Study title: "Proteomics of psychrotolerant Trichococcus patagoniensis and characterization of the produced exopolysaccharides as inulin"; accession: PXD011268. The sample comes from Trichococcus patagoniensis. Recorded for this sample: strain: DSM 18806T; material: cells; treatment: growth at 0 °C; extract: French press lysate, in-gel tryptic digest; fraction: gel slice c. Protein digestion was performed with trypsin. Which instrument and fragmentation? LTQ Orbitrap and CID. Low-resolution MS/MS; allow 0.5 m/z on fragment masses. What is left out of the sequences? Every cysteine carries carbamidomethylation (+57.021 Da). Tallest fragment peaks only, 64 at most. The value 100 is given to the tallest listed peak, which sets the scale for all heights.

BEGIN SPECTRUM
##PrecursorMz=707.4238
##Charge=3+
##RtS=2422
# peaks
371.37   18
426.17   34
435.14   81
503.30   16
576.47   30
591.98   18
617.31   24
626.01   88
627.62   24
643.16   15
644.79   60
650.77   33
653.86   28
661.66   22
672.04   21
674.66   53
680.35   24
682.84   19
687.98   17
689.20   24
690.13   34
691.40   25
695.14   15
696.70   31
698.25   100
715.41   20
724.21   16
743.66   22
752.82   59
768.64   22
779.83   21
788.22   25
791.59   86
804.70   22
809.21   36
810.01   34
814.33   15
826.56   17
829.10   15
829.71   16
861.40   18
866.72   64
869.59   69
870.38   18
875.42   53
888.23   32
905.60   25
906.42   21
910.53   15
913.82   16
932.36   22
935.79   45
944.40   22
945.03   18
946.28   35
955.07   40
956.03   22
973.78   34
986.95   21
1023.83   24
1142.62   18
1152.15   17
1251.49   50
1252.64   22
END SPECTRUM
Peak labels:
m/z 371.37: b4
m/z 503.30: y5
m/z 617.31: y19+++ or b13-H2O++
m/z 650.77: y20+++
m/z 653.86: y13++
m/z 674.66: b14++
m/z 715.41: a8 or b15-H2O++
m/z 752.82: b16++
m/z 768.64: y16++
m/z 814.33: b9
m/z 829.10: b18-H2O++
m/z 869.59: y9
m/z 875.42: y18++
m/z 945.03: b20++
m/z 973.78: b21++
Assignment: GLTVVDTGAPIKVPVGLGTLGR
Reliability: almost certain, 99%
Mods: none | Molecular formula: C95H166N26O28 | Precursor mass error: +6.2 ppm | Bonds covered: 10 of 21 | Taxon: Trichococcus patagoniensis | Measured neutral mass: 2119.250 Da | Residues whose order the peaks leave open: G1-L2, T3-V4, V5-D6, T7-A9, P10-V13, V15-G16, G18-L20